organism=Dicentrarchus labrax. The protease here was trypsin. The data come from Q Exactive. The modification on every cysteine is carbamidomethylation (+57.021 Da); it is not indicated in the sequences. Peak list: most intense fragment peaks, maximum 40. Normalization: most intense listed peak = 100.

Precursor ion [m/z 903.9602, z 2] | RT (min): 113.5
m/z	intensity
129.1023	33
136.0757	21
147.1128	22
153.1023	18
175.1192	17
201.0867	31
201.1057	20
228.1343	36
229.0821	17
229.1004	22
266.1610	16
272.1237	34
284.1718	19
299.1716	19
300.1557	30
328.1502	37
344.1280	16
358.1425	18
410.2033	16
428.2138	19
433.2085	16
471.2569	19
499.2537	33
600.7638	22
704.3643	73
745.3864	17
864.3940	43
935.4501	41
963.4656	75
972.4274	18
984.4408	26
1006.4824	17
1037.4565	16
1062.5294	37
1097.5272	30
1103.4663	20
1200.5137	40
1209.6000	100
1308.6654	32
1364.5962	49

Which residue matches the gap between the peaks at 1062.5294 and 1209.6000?
The separation is 147.0706, consistent with phenylalanine (F) at residue mass 147.0684.

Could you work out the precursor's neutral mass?
With 1.00728 as the proton mass, (m/z − 1.00728) × 2 = 1805.906 Da.

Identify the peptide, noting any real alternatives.
AGVAEAVFVVCPMETVK 0.99

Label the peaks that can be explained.
1209.6000  y(10)
963.4656  y(8)
704.3643  y(6)
864.3940  y(7)
1062.5294  y(9)
228.1343  b(3)
272.1237  int. AEA
499.2537  b(6)
129.1023  y(1)-18
1308.6654  y(11)
201.0867  int. AE
300.1557  int. VAE
147.1128  y(1)
229.1004  int. PM
201.1057  int. PM-28
428.2138  b(5)
299.1716  b(4)
471.2569  a(6)
358.1425  int. PME
745.3864  b(8)
410.2033  b(5)-18

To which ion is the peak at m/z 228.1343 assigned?
The ion b(3) gives the peak at m/z 228.1343; it corresponds to the first 3 residues (AGV), charge 1+.

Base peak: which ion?
The annotation at m/z 1209.6000 is y(10), which stands for the last 10 residues (FVVCPMETVK), charge 1+.

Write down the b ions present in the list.
b3, b4, b5, b6 and b8.